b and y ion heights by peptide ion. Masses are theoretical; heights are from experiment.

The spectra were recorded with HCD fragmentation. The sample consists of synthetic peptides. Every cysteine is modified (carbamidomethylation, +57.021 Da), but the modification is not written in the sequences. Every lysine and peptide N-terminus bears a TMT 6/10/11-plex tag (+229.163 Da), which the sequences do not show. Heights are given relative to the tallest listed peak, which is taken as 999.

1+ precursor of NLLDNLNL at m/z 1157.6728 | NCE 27
344.2131 170 b1
457.2972 310 b2
570.3813 420 b3
685.4082 999 b4
799.4511 440 b5
814.4669 20 y7
912.5352 669 b6
1026.5781 410 b7

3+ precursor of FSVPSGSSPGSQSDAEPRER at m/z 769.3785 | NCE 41
175.1190 290 y1
230.6350 10 y3++
279.1613 719 y4++
304.1616 110 y2
343.6826 10 y5++
377.2386 300 b1
379.2012 350 y6++
436.7147 20 y7++
460.2627 10 y3
464.2707 849 b2
544.2599 20 y9++
557.3154 320 y4
563.3391 999 b3
587.7760 40 y10++
616.2867 20 y11++
660.3918 10 b4
664.8131 170 y12++
686.3580 20 y5
708.3291 30 y13++
747.4238 80 b5
757.3951 180 y6
780.3558 20 y15++
804.4453 130 b6
823.8719 30 y16++
872.4221 180 y7
891.4774 120 b7
959.4541 40 y8
965.4485 30 y19++
978.5094 120 b8
1066.5083 20 b19++
1087.5127 10 y9
1132.5836 10 b10
1231.5662 20 y11
1328.6189 20 y12

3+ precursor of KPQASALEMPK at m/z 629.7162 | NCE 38
237.1679 100 y2++
294.2177 140 b1++
302.6881 10 y3++
342.7441 10 b2++
376.2757 210 y1
406.7733 170 b3++
442.2919 160 b4++
473.3285 999 y2
485.8079 430 b5++
521.3265 490 b6++
577.8685 270 b7++
587.4281 220 b1
604.3690 190 y3
642.3898 420 b8++
650.8602 10 y10++
707.9100 50 b9++
733.4116 110 y4
812.5394 10 b3
846.4957 50 y5
883.5765 10 b4
917.5328 30 y6
970.6086 20 b5
1004.5648 30 y7
1041.6458 30 b6
1075.6019 20 y8
1154.7297 20 b7
1283.7723 40 b8
1300.7133 50 y10

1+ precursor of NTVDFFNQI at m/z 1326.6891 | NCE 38
344.2131 260 b1
445.2608 370 b2
544.3292 120 b3
659.3562 999 b4
806.4246 190 b5
953.4930 80 b6
1067.5359 50 b7
1195.5945 10 b8

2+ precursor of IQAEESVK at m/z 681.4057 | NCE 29
343.2543 939 b1
376.2757 729 y1
471.3128 440 b2
475.3441 100 y2
542.3500 230 b3
562.3762 380 y3
671.3926 400 b4
691.4188 280 y4
800.4351 460 b5
820.4614 330 y5
887.4672 90 b6
891.4985 400 y6
986.5356 250 b7
1019.5571 999 y7

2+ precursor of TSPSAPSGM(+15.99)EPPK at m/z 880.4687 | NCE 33
331.2179 180 b1
376.2757 300 y1
418.2499 370 b2
473.3285 150 y2
544.2864 60 y8++
570.3813 999 y3
579.8049 20 y9++
602.3347 130 b4
671.8474 50 y11++
673.3718 460 b5
699.4238 60 y4
715.3633 30 y12++
846.4592 20 y5
857.4566 50 b7
903.4807 40 y6
914.4781 40 b8
990.5128 20 y7
1061.5134 30 b9
1087.5656 180 y8
1158.6027 30 y9
1190.5560 180 b10
1342.6874 70 y11

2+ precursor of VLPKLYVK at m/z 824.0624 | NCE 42
329.2386 999 b1
376.2757 589 y1
442.3227 699 b2
475.3441 170 y2
586.8940 60 b6++
603.4047 210 y6++
638.4075 210 y3
659.9468 110 y7++
751.4915 180 y4
896.6334 140 b4
1009.7174 70 b5
1205.8022 280 y6

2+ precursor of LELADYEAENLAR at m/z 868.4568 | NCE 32
175.1190 460 y1
246.1561 60 y2
343.2543 490 b1
359.2401 50 y3
472.2969 749 b2
473.2831 440 y4
585.3809 330 b3
602.3256 40 y5
632.8120 20 y11++
656.4180 260 b4
673.3628 340 y6
771.4450 999 b5
802.4053 100 y7
934.5083 200 b6
965.4687 849 y8
1063.5509 370 b7
1080.4956 200 y9
1134.5880 150 b8
1151.5327 310 y10
1263.6306 210 b9
1264.6168 430 y11
1377.6736 140 b10
1393.6594 350 y12
1490.7576 60 b11
1561.7947 110 b12

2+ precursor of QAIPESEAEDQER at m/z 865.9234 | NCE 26
175.1190 130 y1
304.1616 10 y2
358.2288 220 b1
429.2659 310 b2
432.2201 380 y3
542.3500 999 b3
547.2471 100 y4
595.2520 10 y10++
747.3268 80 y6
768.4453 90 b5
855.4774 20 b6
876.3694 10 y7
963.4014 90 y8
984.5200 70 b7
1055.5570 20 b8
1092.4440 10 y9
1184.5996 50 b9
1189.4967 689 y10
1299.6266 160 b10
1302.5808 80 y11
1373.6179 120 y12
1556.7278 50 b12

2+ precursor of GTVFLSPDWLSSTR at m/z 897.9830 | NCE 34
175.1190 290 y1
276.1666 70 y2
287.1917 210 b1
363.1987 70 y3
388.2393 480 b2
450.2307 100 y4
487.3078 569 b3
563.3148 60 y5
634.3762 509 b4
747.4603 400 b5
749.3940 999 y6
834.4922 360 b6
864.4210 20 y7
961.4738 160 y8
1046.5720 360 b8
1048.5059 170 y9
1161.5898 90 y10
1232.6512 30 b9
1308.6583 70 y11
1345.7354 20 b10
1407.7267 20 y12

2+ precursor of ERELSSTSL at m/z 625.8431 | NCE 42
132.1019 659 y1
219.1339 999 y2
320.1816 40 y3
359.2128 200 b1
379.2239 130 b4++
422.7399 220 b5++
466.2560 260 b6++
515.3139 80 b2
516.7798 200 b7++
560.2958 200 b8++
644.3565 50 b3
757.4406 30 b4
844.4726 40 b5
892.4734 50 y8
931.5046 60 b6
1032.5522 30 b7
1119.5844 10 b8

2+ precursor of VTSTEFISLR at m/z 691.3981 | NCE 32
175.1190 649 y1
288.2030 70 y2
329.2386 619 b1
375.2350 80 y3
430.2863 170 b2
488.3191 40 y4
517.3184 90 b3
618.3660 130 b4
635.3875 390 y5
747.4086 749 b5
764.4301 70 y6
865.4778 100 y7
894.4770 719 b6
952.5098 250 y8
1007.5611 370 b7
1053.5575 999 y9
1094.5931 270 b8
1207.6771 120 b9